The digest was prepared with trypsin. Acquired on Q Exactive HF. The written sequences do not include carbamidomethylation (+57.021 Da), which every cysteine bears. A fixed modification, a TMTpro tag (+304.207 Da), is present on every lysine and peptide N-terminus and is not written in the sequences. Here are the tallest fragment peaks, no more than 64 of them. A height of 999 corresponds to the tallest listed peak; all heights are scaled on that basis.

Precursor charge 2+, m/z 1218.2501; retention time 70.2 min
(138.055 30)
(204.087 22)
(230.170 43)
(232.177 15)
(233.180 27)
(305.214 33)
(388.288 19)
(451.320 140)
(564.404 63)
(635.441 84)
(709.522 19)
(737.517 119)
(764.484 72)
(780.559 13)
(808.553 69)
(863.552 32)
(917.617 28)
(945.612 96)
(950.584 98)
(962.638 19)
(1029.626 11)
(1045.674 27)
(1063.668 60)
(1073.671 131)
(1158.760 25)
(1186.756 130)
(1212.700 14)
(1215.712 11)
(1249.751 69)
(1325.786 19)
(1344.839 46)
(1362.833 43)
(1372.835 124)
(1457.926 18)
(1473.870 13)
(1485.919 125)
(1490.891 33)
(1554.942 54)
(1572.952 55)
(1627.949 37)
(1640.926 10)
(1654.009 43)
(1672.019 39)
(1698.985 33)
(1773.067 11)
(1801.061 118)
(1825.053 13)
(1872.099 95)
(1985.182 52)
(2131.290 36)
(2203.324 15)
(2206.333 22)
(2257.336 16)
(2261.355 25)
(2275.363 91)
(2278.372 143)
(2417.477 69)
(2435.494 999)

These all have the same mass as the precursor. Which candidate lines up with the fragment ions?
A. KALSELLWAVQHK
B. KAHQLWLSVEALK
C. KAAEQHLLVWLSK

Option B. A count of matched b and y ions gives 6 for A, 24 for B and 6 for C.

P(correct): 99%
Ions assigned: intact tag (305.214), y(1) (451.320), y(2) (564.404), y(3) (635.441), a(1) (709.522), b(1) (737.517), y(4) (764.484), a(2) (780.559), b(2) (808.553), y(5) (863.552), a(3) (917.617), b(3) (945.612), y(6) (950.584), a(4) (1045.674), y(7) (1063.668), b(4) (1073.671), a(5) (1158.760), b(5) (1186.756), y(8) (1249.751), a(6) (1344.839), y(9) (1362.833), b(6) (1372.835), a(7) (1457.926), y(10)-NH3 (1473.870), b(7) (1485.919), y(10) (1490.891), b(8)-H2O (1554.942), b(8) (1572.952), y(11) (1627.949), b(9)-H2O (1654.009), b(9) (1672.019), y(12) (1698.985), a(10) (1773.067), b(10) (1801.061), b(11) (1872.099), b(12) (1985.182), prec (2435.494)